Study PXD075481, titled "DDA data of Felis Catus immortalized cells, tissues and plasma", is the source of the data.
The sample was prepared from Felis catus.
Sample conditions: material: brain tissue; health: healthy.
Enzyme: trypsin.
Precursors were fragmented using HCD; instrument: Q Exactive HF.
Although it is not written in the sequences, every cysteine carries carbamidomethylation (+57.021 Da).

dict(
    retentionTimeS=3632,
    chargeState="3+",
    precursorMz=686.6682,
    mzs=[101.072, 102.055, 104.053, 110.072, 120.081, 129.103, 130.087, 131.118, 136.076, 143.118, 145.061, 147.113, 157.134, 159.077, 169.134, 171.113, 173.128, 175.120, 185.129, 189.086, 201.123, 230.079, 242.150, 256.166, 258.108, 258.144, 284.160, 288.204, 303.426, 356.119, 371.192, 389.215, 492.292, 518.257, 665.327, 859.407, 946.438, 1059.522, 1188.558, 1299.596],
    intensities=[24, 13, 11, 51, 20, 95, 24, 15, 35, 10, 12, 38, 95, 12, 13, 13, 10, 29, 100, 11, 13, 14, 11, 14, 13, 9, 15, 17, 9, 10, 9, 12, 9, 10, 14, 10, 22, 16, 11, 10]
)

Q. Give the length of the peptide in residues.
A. The peptide is 20 residues long.

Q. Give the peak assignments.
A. 147.113 (y1+), 389.215 (y3+), 518.257 (y4+), 665.327 (y5+), 859.407 (y7+), 946.438 (y8+), 1059.522 (y9+), 1188.558 (y10+), 185.129 (b2+), 256.166 (b3+), 129.103 (y1-H2O+), 130.087 (y1-NH3+), 258.144 (y2-NH3+), 1299.596 (y11-NH3+), 157.134 (a2+), 143.118 (internal GL-CO), 145.061 (internal SG), 159.077 (internal AS), 171.113 (internal GL), 173.128 (internal LS-CO), 201.123 (internal LS), 230.079 (internal GDG), 242.150 (internal LQ), 258.108 (internal QE), 371.192 (internal LQE), 101.072 (Q immonium), 102.055 (E immonium), 110.072 (H immonium), 120.081 (F immonium)

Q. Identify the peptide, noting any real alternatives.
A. LAASGDGGLQELSGHFENQK
Posterior probability: 0.99

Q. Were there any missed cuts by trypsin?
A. Missed sites: 0.

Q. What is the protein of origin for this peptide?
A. ADF-H domain-containing protein (DBN1, A0ABI7Y6Y9), residues 43 to 62.